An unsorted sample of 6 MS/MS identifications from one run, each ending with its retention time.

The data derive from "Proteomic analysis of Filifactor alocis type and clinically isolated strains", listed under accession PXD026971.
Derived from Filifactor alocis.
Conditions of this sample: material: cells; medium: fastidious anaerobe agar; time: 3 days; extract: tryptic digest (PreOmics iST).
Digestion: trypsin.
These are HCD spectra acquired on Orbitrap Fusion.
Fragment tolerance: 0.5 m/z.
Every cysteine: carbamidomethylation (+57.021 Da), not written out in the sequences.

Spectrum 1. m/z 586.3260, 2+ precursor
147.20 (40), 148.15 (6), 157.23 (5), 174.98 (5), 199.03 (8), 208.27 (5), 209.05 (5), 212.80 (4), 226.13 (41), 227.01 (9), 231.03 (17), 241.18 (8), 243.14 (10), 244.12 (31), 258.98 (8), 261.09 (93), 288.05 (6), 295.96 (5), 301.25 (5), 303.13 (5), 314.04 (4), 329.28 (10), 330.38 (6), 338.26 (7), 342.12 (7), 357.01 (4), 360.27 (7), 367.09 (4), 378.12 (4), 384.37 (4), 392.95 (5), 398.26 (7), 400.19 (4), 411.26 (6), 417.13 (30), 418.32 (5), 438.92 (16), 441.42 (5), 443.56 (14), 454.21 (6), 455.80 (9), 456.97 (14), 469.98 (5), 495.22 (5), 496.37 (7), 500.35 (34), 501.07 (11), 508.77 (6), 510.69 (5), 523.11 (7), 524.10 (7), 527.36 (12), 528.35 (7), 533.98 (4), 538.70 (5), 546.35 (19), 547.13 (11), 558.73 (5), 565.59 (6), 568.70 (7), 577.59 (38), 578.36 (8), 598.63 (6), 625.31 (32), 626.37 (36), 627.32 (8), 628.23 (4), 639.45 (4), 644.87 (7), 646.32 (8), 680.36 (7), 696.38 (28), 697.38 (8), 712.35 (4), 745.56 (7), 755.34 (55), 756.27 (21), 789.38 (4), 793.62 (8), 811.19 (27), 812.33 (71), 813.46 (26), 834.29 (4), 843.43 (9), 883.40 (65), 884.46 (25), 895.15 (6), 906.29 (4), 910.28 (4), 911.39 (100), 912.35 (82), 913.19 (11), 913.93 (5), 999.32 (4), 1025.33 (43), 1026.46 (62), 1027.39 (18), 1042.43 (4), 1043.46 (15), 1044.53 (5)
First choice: GDRVVVEGVNK
ID confidence: confident, 99%
Not ruled out: none found
Peaks accounted for: {"y1": 147.20, "y2": 261.09, "y3": 360.27, "y4": 417.13, "y5": 546.35, "y8": 843.43, "y9²⁺": 500.35, "b3": 329.28, "b5": 527.36, "b6": 626.37, "b7": 755.34, "b8": 812.33, "b9": 911.39, "b10": 1025.33, "y2-H2O": 243.14, "y3-H2O": 342.12, "b4-NH3": 411.26, "a3": 301.25, "prec-H2O²⁺": 577.59, "y4 M+1": 418.32, "b6 M+1": 627.32, "b7 M+1": 756.27, "b8 M+1": 813.46}
Retention time: 27.3 min

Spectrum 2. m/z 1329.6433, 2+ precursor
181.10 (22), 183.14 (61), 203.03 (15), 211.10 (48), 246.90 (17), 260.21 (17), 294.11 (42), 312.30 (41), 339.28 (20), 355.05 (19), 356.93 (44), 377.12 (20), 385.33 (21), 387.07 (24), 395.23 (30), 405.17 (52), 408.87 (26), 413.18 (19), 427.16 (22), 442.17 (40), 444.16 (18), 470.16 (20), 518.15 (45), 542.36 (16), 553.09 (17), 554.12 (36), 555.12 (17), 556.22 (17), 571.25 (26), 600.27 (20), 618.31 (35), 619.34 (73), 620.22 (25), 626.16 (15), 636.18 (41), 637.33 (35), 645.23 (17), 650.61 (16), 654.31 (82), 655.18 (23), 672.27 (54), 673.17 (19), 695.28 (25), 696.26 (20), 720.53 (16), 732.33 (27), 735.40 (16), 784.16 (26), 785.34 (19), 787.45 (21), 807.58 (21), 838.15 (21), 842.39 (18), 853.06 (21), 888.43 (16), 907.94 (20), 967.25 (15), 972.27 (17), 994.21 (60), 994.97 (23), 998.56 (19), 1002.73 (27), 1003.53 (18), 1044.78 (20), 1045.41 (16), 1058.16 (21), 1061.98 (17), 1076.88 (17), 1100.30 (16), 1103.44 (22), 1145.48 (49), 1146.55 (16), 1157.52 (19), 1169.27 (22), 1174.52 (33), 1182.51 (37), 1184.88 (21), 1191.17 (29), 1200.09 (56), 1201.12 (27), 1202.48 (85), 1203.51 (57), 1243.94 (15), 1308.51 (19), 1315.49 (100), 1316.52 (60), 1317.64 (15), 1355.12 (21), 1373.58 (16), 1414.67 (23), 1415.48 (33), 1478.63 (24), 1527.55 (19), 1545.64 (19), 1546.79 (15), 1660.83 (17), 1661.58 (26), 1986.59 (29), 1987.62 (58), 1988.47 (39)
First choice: DGSPITTPTQDMVLGSYYLTIEEK
ID confidence: confident, 99%
Not ruled out: none found
Peaks accounted for: {"y3": 405.17, "y4": 518.15, "y5": 619.34, "y6": 732.33, "y9": 1145.48, "y10": 1202.48, "y11": 1315.49, "y12": 1414.67, "y13": 1545.64, "y14": 1660.83, "y17²⁺": 994.21, "y21²⁺": 1200.09, "b3": 260.21, "b4": 356.93, "b5": 470.16, "b6": 571.25, "b7": 672.27, "b10": 998.56, "y3-H2O": 387.07, "b6-H2O": 553.09, "b7-H2O": 654.31, "a5": 442.17, "a9": 842.39, "y5 M+1": 620.22, "b7-H2O M+1": 655.18, "b7 M+1": 673.17, "y9 M+1": 1146.55, "y10 M+1": 1203.51, "y11 M+1": 1316.52, "y13 M+1": 1546.79}
Retention time: 102.6 min

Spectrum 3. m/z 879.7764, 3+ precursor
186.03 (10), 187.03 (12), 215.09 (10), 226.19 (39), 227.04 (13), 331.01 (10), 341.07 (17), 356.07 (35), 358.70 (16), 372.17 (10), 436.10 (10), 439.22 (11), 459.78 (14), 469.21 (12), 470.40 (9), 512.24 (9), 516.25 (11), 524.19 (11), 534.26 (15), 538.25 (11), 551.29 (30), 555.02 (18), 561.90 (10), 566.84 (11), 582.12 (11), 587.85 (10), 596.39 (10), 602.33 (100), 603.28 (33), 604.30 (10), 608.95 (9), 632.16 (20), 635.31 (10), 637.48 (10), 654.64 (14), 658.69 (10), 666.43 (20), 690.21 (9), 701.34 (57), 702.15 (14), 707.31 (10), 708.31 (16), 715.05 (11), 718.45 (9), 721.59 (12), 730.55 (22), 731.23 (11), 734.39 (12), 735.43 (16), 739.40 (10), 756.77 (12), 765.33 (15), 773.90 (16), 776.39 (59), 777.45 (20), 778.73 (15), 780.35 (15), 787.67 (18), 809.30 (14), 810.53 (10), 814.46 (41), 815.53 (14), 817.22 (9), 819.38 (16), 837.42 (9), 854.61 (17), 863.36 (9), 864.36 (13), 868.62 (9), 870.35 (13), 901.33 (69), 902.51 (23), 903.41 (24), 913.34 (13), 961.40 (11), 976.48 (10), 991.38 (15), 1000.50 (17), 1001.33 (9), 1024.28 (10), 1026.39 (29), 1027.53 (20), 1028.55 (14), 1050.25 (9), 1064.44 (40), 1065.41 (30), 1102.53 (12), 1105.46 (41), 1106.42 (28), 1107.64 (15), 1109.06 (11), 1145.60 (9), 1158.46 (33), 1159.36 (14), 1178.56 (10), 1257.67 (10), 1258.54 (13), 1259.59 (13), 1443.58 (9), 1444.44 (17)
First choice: VDDPKPPQLDPEELYSIVPM(ox)NPK
ID confidence: confident, 99%
Not ruled out: none found
Peaks accounted for: {"y5": 602.33, "y6": 701.34, "y7": 814.46, "y8": 901.33, "y9": 1064.44, "y12²⁺": 718.45, "b2": 215.09, "b8²⁺": 439.22, "b10": 1105.46, "b12²⁺": 666.43, "y2-H2O": 226.19, "y3-NH3": 341.07, "a2": 187.03, "b7-H2O or b13²⁺": 731.23, "y5 M+1": 603.28, "y6 M+1": 702.15, "y7 M+1": 815.53, "y8 M+1": 902.51, "y9 M+1": 1065.41, "b10 M+1": 1106.42}
Retention time: 87.7 min

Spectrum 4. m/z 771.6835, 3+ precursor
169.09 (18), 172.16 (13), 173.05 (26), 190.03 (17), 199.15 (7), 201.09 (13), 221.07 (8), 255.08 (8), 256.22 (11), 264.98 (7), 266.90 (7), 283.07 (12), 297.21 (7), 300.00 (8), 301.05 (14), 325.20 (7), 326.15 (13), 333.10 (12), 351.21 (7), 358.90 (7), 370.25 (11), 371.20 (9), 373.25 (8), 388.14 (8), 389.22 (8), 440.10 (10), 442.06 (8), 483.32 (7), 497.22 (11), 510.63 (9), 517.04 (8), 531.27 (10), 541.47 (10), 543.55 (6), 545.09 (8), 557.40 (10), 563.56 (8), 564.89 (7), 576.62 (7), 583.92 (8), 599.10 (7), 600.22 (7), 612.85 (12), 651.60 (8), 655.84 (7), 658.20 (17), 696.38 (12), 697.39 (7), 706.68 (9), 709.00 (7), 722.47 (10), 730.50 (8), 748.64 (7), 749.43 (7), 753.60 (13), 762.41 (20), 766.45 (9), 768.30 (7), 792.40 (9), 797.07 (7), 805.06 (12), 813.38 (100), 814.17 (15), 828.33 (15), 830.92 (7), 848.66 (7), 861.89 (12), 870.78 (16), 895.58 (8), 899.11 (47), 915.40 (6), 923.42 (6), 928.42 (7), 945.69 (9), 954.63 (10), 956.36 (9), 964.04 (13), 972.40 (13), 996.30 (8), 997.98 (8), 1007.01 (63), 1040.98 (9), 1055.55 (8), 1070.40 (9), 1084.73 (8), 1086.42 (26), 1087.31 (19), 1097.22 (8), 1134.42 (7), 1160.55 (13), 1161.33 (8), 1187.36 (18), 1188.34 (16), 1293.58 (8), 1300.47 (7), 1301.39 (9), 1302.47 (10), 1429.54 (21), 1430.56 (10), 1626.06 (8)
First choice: DGQSEGNPVELTNGNTTHEWK
ID confidence: confident, 99%
Not ruled out: none found
Peaks accounted for: {"y2": 333.10, "y4": 599.10, "y7": 915.40, "y8": 972.40, "y9": 1086.42, "y10": 1187.36, "y11": 1300.47, "y12": 1429.54, "y14²⁺": 813.38, "y15²⁺": 870.78, "y16²⁺": 899.11, "y18²⁺": 1007.01, "b2": 173.05, "b3": 301.05, "b4": 388.14, "b5": 517.04, "y18-H2O²⁺": 997.98, "b3-H2O": 283.07, "b8-NH3": 768.30, "b10-NH3": 996.30, "y9 M+1": 1087.31, "y10 M+1": 1188.34, "y12 M+1": 1430.56}
Retention time: 53.8 min

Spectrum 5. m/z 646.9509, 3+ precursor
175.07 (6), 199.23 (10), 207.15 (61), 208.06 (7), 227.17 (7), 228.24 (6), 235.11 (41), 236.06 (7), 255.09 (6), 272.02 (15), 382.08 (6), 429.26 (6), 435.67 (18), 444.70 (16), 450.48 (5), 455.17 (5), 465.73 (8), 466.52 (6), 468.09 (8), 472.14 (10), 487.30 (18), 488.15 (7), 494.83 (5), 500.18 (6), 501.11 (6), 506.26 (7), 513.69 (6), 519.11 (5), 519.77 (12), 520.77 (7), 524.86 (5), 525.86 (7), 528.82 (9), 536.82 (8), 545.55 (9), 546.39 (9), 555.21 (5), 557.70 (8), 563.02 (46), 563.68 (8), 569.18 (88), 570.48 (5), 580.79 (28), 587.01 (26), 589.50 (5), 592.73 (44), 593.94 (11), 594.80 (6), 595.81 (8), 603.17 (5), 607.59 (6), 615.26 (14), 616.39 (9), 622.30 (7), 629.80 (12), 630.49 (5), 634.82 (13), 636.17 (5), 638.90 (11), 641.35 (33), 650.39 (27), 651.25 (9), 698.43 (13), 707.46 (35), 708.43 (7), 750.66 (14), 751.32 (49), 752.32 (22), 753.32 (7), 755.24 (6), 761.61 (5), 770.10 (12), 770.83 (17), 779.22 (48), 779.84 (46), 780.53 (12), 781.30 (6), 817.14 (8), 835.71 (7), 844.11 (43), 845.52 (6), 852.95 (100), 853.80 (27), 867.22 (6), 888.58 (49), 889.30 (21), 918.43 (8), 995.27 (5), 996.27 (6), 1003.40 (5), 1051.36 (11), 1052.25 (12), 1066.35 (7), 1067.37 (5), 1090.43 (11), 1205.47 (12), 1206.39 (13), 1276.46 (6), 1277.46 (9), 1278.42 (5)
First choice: YAFGSHADSDHTYNTPR
ID confidence: confident, 99%
Not ruled out: none found
Peaks accounted for: {"y1": 175.07, "y2": 272.02, "y4": 487.30, "y5": 650.39, "y6": 751.32, "y7²⁺": 444.70, "y8": 1003.40, "y9": 1090.43, "y10": 1205.47, "y11": 1276.46, "y11²⁺": 638.90, "y12²⁺": 707.46, "y12³⁺": 472.14, "y13²⁺": 750.66, "y14²⁺": 779.22, "y15²⁺": 852.95, "y15³⁺": 569.18, "y16³⁺": 592.73, "b2": 235.11, "b3": 382.08, "b10": 1051.36, "y11-H2O²⁺": 629.80, "y12-H2O²⁺": 698.43, "y15-H2O²⁺": 844.11, "b9-H2O": 918.43, "a2": 207.15, "y7 or y16²⁺": 888.58, "prec-H2O³⁺": 641.35, "y4 M+1": 488.15, "y5 M+1": 651.25, "y6 M+1": 752.32}
Retention time: 36.2 min

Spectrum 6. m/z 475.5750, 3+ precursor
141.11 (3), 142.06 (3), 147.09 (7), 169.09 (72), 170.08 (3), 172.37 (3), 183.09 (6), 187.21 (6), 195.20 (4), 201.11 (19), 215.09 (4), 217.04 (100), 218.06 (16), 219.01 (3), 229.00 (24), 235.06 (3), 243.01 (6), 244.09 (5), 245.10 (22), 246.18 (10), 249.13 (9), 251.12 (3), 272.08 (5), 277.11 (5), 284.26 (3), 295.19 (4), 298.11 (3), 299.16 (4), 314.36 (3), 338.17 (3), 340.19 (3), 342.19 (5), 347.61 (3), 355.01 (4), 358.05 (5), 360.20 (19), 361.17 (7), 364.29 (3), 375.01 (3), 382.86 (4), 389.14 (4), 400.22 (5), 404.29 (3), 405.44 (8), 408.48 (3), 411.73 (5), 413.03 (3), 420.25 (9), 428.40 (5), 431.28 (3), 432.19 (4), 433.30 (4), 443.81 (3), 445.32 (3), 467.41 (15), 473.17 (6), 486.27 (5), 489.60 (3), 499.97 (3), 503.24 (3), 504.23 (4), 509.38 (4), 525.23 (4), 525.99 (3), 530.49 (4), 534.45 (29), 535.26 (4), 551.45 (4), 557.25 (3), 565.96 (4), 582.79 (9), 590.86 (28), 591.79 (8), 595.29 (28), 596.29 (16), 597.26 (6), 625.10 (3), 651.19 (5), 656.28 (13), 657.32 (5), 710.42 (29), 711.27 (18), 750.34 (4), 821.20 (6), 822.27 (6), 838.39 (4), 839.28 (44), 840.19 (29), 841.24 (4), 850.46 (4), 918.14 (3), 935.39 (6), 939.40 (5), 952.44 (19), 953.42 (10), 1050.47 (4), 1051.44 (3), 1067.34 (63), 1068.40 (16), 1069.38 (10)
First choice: IMIDIEDYREK
ID confidence: confident, 99%
Not ruled out: none found
Peaks accounted for: {"y1": 147.09, "y3": 432.19, "y4": 595.29, "y5": 710.42, "y6": 839.28, "y6²⁺": 420.25, "y7": 952.44, "y8": 1067.34, "y8²⁺": 534.45, "y9²⁺": 590.86, "y10²⁺": 656.28, "b2": 245.10, "b4": 473.17, "b3-H2O": 340.19, "a2": 217.04, "y6 M+1": 840.19, "y7 M+1": 953.42, "y8 M+1": 1068.40}
Retention time: 61.4 min